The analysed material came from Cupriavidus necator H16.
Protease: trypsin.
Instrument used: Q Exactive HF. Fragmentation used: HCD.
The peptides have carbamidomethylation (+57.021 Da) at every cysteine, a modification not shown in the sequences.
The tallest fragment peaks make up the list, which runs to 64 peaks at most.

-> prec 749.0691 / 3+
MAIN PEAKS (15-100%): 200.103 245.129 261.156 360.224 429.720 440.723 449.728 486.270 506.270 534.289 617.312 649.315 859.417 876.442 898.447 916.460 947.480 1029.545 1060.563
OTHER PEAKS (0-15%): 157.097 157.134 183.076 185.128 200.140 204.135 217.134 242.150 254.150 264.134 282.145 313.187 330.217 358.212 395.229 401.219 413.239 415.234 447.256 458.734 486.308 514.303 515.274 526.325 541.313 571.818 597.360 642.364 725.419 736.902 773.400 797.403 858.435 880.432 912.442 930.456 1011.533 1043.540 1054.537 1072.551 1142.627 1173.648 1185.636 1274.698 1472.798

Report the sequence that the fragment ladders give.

Precursor m/z 749.0691 at 3+ works out to 2244.185 Da neutral mass.

y ions, from the C-terminus, starting at water plus a proton (19.018):
y2 204.135: +185.117 = a gap consistent with G + K
y3 261.156: +57.021 = G
y4 360.224: +99.068 = V
y5 447.256: +87.032 = S
y6 534.289: +87.033 = S
y7 649.315: +115.026 = D
y9 876.442: +227.127 = a gap consistent with A + R, or L/I + N, or Q + V
y10 947.480: +71.038 = A
y11 1060.563: +113.083 = L/I
y12 1173.648: +113.085 = L/I
y13 1274.698: +101.050 = T
y15 1472.798: +198.100 = a gap consistent with P + T
From the final y ion to the full peptide (MH+): 772.39 = an unread stretch

The b ladder begins at 1.007 (a proton) and is read from the N-terminus:
b? 157.097: +156.090 = a gap consistent with R, or G + V
b? 254.150: +97.053 = P
b? 401.219: +147.069 = F
b? 514.303: +113.084 = L/I
b? 642.364: +128.061 = Q
b? 773.400: +131.036 = M
b? 1072.551: +299.151 = a gap consistent with L/I + W
b? 1185.636: +113.085 = L/I

That gives [156.090 Da]PFLQM[198.100 Da]TLLA[227.127 Da]DSSVG[185.117 Da]; these steps do not settle the rest. L stands for leucine or isoleucine, which have the same mass.

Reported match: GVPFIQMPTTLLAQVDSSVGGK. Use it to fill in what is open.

156.090: GV, 156.090 by calculation
198.100: PT, 198.100 by calculation
227.127: QV, 227.127 by calculation
185.117: GK, 185.116 by calculation
Total: 2244.182 Da calculated, 2244.185 Da from the precursor.

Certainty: high, 99%
Matched peaks: 157.097 b2; 157.134 int. LA-CO; 185.128 int. LA; 200.103 int. AQ; 204.135 y2; 217.134 int. PF-CO; 242.150 int. IQ; 245.129 int. PF; 254.150 b3; 261.156 y3; 313.187 int. LAQ; 358.212 int. PFI; 360.224 y4; 401.219 b4; 413.239 int. PTTL; 429.720 y9-H2O 2+; 447.256 y5; 486.270 int. PFIQ; 486.308 a5; 514.303 b5; 526.325 int. PTTLL; 534.289 y6; 597.360 int. PTTLLA; 617.312 int. PFIQM; 642.364 b6; 649.315 y7; 736.902 y15 2+; 773.400 b7; 858.435 y9-H2O; 859.417 y9-NH3; 876.442 y9; 930.456 y10-NH3; 947.480 y10; 1043.540 y11-NH3; 1054.537 b10-H2O; 1060.563 y11; 1072.551 b10; 1173.648 y12; 1185.636 b11; 1274.698 y13; 1472.798 y15